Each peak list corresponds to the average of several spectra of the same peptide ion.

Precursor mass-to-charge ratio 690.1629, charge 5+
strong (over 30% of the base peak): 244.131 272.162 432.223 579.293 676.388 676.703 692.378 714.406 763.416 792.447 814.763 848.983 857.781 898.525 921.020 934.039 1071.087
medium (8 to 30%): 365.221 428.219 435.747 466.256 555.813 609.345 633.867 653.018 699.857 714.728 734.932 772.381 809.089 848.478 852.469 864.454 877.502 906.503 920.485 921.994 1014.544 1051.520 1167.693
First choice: EWGRPIKKDPDVVAHIDAIWDELAIFNNGK
Chance of being right: 90%
Modifications: none | Intensity explained: 44% | Bond coverage: 10 of 29 | Protein match: 3-octaprenyl-4-hydroxybenzoate carboxy-lyase (ubiD, P0AAB4) | Residues the ladder does not order: E1-D9, P10-D17, W20-D21, N27-K30
Ion assignments: 432.223 y4; 579.293 y5; 692.378 y6; 763.416 y7; 555.813 b9^2; 653.018 b17^3; 1014.544 b18^2; 676.703 b18^3; 1071.087 b19^2; 814.763 b21^3; 857.781 b22^3; 244.131 KD internal

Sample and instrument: Biological source: Escherichia coli. Method used for fragmentation: HCD.